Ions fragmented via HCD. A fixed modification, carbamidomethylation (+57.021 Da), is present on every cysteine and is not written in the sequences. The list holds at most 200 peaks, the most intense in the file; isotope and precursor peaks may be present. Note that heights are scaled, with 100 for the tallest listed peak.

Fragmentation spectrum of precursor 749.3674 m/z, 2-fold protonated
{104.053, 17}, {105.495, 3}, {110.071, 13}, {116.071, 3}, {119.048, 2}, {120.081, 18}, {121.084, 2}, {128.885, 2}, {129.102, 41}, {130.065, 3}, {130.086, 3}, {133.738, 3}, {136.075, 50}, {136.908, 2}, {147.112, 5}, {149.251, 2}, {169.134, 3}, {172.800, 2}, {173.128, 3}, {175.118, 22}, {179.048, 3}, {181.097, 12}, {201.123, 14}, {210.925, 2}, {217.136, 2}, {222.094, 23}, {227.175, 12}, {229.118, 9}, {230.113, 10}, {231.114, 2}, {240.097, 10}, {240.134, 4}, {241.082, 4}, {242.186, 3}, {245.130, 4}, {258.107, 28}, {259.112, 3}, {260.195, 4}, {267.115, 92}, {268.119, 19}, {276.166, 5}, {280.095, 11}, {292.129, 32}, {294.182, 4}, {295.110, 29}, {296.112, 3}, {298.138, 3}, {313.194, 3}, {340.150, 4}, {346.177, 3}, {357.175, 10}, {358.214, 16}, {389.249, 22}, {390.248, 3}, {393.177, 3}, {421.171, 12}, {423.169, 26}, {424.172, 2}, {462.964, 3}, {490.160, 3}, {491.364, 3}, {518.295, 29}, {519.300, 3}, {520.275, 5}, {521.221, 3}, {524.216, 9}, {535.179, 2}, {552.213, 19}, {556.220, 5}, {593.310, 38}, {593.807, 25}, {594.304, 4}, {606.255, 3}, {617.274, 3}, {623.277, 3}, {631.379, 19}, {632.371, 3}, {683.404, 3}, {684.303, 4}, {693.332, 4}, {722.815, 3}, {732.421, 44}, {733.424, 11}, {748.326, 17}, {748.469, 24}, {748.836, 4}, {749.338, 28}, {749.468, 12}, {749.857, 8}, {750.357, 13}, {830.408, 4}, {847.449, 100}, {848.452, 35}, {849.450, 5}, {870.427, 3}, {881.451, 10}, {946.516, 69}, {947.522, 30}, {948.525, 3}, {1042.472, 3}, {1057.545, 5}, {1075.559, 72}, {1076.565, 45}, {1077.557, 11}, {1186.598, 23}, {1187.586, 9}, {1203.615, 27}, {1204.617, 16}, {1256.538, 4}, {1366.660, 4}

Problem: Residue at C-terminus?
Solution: That is arginine (R).

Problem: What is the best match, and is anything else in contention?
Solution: MYQEVDTIELTR, high, 99%

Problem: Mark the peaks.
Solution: imm(M) 104.053, imm(Y) 136.075, y1 175.118, int(EV-CO) 201.123, int(EV) 229.118, int(QE-CO) 230.113, int(QE-CO) iso1 231.114, int(QE-H2O) 240.097, int(QE) 258.107, int(QE) iso1 259.112, a2 267.115, a2 iso1 268.119, y2 276.166, int(YQ) 292.129, b2 295.110, b2 iso1 296.112, int(QEV) 357.175, y3 389.249, int(YQE) 421.171, b3 423.169, b3 iso1 424.172, y4 518.295, y4 iso1 519.300, a4 524.216, b4-NH3 535.179, b4 552.213, y10-H2O(2+) 593.310, y10-H2O(2+) iso1 593.807, y10-H2O(2+) iso2 594.304, y5 631.379, y6 732.421, y6 iso1 733.424, y7 847.449, y7 iso1 848.452, y7 iso2 849.450, y8 946.516, y8 iso1 947.522, y8 iso2 948.525, y9-H2O 1057.545, y9 1075.559, y9 iso1 1076.565, y10-NH3 1186.598, y10 1203.615, y10 iso1 1204.617

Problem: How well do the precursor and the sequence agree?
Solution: From the calculated m/z, 749.3663, an error of +1.4 ppm follows.